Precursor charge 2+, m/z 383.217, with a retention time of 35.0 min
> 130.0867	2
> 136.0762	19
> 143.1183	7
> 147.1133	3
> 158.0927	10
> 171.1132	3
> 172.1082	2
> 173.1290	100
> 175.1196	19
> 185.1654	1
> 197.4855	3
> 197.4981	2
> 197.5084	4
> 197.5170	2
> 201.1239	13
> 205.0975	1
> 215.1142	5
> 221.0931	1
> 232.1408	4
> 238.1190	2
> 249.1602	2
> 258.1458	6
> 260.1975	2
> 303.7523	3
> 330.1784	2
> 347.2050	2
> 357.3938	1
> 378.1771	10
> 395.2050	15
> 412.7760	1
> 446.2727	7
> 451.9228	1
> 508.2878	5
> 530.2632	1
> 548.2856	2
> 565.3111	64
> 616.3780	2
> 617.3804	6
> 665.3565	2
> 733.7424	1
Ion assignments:
ion	m/z
y1 +R	175.1196
y2 +G	232.1408
y3 +Y	395.2050
y4 +L	508.2878
y5 +G	565.3111
b2 +SL	201.1239
b3 +G	258.1458
y1-17	158.0927
y2-17	215.1142
y3-17	378.1771
y5-17	548.2856
a2	173.1290
internal-LG-28	143.1183
internal-LG	171.1132
internal-YG	221.0931
Y immonium	136.0762
Best match: SLGLYGR, probability 0.99
PTMs: none; Calculated monoisotopic mass: 764.4181 Da; Intensity explained: 84%; Bond coverage: 5 of 6; Precursor neutral mass: 764.419 Da; Residues whose order the peaks leave open: S1-L2

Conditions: This sample is of Equus caballus origin. The sample: material: dental pulp of cheek tooth; extract: guanidine hydrochloride extract. Enzyme: trypsin. Mass spectrometer used: Q Exactive HF.